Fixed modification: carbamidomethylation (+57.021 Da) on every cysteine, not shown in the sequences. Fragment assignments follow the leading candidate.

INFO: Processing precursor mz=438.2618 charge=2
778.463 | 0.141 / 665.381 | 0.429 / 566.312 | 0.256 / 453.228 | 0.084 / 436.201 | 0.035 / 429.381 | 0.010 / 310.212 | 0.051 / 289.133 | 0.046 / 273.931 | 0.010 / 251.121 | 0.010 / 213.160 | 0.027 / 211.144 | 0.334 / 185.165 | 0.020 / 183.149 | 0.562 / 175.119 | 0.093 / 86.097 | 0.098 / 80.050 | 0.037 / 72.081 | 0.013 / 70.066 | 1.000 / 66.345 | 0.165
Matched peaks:
ion	m/z
y1	175.119
y3	453.228
y4	566.312
y5	665.381
y6	778.463
b2	211.144
b3	310.212
y2-17	289.133
y3-17	436.201
a2	183.149
internal-LV-28	185.165
internal-LV	213.160
imm P	70.066
imm V	72.081
imm L/I	86.097
Best match: PLVIFMR
Confidence: 0.99
Elemental formula: C42H70N10O8S
Theoretical neutral mass: 874.5099 Da
Bond coverage: 5 of 6
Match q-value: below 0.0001
Stretches of unproven order: F5-M6

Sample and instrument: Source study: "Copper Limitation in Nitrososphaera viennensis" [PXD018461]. The origin of the sample is Nitrososphaera viennensis EN76. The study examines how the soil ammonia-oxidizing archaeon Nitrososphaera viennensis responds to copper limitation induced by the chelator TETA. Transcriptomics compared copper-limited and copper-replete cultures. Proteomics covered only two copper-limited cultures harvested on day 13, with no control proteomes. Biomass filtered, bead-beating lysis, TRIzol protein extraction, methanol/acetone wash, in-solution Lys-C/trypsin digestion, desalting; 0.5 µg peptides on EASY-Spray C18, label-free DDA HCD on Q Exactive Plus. Sample conditions: strain: EN76; material: cells; treatment: copper limitation (TETA chelator); time: 13 days; extract: TRIzol protein extract. Protease used: trypsin. Acquisition was done on Q Exactive Plus. Where isotope peaks gave a fragment's charge, it was converted to its singly charged m/z.